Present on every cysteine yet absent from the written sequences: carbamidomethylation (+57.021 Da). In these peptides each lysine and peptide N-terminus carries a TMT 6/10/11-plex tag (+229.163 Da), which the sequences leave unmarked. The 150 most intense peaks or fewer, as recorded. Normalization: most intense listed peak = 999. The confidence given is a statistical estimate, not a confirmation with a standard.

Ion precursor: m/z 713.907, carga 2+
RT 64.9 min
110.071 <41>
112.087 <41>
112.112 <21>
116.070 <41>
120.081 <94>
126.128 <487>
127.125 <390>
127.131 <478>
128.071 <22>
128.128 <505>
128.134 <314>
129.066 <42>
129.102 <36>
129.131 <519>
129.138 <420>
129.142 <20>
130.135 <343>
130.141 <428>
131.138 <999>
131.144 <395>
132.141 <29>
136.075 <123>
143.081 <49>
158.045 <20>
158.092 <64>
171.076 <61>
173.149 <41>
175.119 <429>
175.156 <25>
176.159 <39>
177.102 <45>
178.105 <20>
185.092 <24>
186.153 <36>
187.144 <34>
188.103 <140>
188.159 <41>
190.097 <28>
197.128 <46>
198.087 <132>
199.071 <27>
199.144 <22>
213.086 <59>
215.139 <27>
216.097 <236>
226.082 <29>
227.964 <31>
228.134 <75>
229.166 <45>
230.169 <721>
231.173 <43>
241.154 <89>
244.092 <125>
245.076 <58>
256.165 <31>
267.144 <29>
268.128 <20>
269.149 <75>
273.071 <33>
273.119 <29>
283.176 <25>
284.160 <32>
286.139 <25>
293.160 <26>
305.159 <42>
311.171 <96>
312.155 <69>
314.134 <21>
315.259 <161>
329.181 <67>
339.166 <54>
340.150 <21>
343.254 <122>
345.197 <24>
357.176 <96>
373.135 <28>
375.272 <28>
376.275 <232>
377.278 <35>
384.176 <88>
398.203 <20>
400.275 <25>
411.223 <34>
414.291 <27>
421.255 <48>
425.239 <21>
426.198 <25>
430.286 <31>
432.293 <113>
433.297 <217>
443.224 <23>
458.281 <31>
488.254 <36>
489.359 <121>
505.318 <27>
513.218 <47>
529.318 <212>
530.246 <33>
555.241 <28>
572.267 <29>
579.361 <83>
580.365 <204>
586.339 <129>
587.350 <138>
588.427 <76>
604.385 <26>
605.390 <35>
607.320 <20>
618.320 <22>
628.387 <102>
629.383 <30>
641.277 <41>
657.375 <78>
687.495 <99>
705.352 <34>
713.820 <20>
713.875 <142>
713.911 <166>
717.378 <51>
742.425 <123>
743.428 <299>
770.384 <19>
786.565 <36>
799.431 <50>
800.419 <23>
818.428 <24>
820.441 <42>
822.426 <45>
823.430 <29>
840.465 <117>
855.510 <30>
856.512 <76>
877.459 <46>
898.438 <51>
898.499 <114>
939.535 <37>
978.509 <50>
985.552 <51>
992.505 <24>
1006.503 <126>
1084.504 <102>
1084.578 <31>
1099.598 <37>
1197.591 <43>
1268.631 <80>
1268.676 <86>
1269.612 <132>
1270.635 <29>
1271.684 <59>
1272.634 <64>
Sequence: IADVPDVVVDR
Chance of being right: 0.99
PTMs: only the fixed ones
Calculated mass: 1425.8030 Da
Intensity explained: 53%
From protein: Isoform A of Calcium-transporting ATPase sarcoplasmic/endoplasmic reticulum type (SERCA, P22700-2)
Position in protein: 991-1001
Protein's organism: Drosophila melanogaster
Measured neutral mass: 1425.799 Da
Residues the ladder does not order: P5-D6, V8-D10
Peak assignments: imm. R-NH3 at 112.087, tag reporter at 126.128, tag reporter at 127.125, tag reporter at 127.131, tag reporter at 128.128, tag reporter at 128.134, tag reporter at 129.131, tag reporter at 129.138, tag reporter at 129.142, tag reporter at 130.135, tag reporter at 130.141, tag reporter at 131.138, tag reporter at 131.144, tag reporter iso1 at 132.141, y1-NH3 at 158.092, y1 at 175.119, tag ion at 230.169, tag ion iso1 at 231.173, y2-NH3 at 273.119, a1 at 315.259, b1 at 343.254, b2 at 414.291, b3 at 529.318, y5 at 587.350, b4 at 628.387, precursor 2+ at 713.911, y7 at 799.431, b6 at 840.465, y8 at 898.499, b7 at 939.535

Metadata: Sample origin: Drosophila melanogaster. Sample details: material: embryos; time: 18-24 h after egg laying; extract: anti-HA immunoprecipitation; mixed conditions: BRWD3-HA IP and Oregon-R control IP, 3 replicates each. For digestion, trypsin was used. The instrument in this experiment was Orbitrap Fusion; ions were fragmented by HCD.